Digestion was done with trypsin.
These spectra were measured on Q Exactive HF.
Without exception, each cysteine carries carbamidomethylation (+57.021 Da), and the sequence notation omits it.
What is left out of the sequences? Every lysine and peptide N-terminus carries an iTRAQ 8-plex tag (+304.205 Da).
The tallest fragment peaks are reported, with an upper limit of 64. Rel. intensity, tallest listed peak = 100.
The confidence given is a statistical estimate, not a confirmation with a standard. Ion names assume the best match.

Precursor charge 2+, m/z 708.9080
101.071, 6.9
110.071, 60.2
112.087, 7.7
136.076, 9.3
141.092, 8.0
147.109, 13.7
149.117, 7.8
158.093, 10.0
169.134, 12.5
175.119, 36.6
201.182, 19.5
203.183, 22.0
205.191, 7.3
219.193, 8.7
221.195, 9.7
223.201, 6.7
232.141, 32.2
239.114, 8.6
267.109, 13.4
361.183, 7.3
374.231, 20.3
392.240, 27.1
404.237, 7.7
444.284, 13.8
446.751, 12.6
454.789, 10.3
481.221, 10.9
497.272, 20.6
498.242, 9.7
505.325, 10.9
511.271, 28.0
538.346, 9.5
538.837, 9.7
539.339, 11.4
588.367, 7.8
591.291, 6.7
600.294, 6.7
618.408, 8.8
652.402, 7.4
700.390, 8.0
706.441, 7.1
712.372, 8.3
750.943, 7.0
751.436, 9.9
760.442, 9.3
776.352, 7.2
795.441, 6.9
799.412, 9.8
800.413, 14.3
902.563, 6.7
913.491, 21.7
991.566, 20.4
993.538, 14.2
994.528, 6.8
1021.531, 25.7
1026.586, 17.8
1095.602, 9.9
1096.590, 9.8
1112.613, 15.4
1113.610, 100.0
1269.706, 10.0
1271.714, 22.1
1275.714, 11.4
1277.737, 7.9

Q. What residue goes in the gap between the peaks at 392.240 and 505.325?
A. The residue matching the gap of 113.085 is leucine or isoleucine (L/I), residue mass 113.084.

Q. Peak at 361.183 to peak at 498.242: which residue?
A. That is a gap of 137.059, so it matches histidine (H) (residue mass 137.059).

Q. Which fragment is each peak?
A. 110.071: imm(H), 112.087: imm(R-NH3), 158.093: y1-NH3, 175.119: y1, 232.141: y2, 361.183: y3, 392.240: b1, 481.221: y4-NH3, 498.242: y4, 505.325: b2, 618.408: b3, 700.390: prec-NH3^2+, 712.372: y6, 799.412: y7

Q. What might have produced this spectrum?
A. SILSLTHEGR (confidence 99%)

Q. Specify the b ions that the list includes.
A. b1, b2 and b3.

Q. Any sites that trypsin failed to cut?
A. No.